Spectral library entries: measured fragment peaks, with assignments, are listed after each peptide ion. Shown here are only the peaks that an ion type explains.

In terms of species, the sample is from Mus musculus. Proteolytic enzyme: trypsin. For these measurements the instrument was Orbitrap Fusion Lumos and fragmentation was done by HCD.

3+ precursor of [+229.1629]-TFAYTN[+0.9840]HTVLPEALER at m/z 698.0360
[1027.58,320] "y9"
[928.46,999] "b6"
[926.53,446] "y8"
[827.46,443] "y7"
[714.38,801] "y6"
[712.39,245] "b4"
[584.29,137] "b8++ isotope"
[583.79,131] "b8++"
[574.78,295] "b8-H2O++"
[549.32,446] "b3"
[533.27,157] "b7++"
[488.28,236] "y4"
[478.29,117] "b2"
[411.22,139] "int. LPEA"
[331.22,163] "b1"
[298.14,277] "int. PEA"
[253.09,97] "int. N[+0.9840]H"
[230.17,985] "tag ion"
[227.10,171] "int. PE"
[225.10,154] "int. N[+0.9840]H-CO"
[201.12,108] "int. TV"
[175.12,525] "y1"
[173.13,91] "int. TV-CO"
[136.08,517] "imm Y"
[120.08,483] "imm F"
Probability correct: 98%

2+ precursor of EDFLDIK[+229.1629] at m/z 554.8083
[864.54,51] "y5"
[717.47,306] "y4"
[699.46,14] "y4-H2O"
[604.39,999] "y3"
[586.38,47] "y3-H2O"
[489.36,796] "y2"
[392.15,82] "b3"
[376.28,760] "y1"
[376.19,61] "int. DFL"
[374.13,56] "b3-H2O"
[364.15,10] "a3"
[359.25,18] "y1-NH3"
[263.10,39] "int. DF"
[261.16,35] "int. FL"
[245.08,469] "b2"
[235.11,58] "int. DF-CO"
[233.16,138] "int. FL-CO"
[230.17,197] "tag ion"
[229.12,26] "int. LD"
[227.07,234] "b2-H2O"
[217.08,95] "a2"
[201.12,46] "int. LD-CO"
[120.08,703] "imm F"
Probability correct: 98%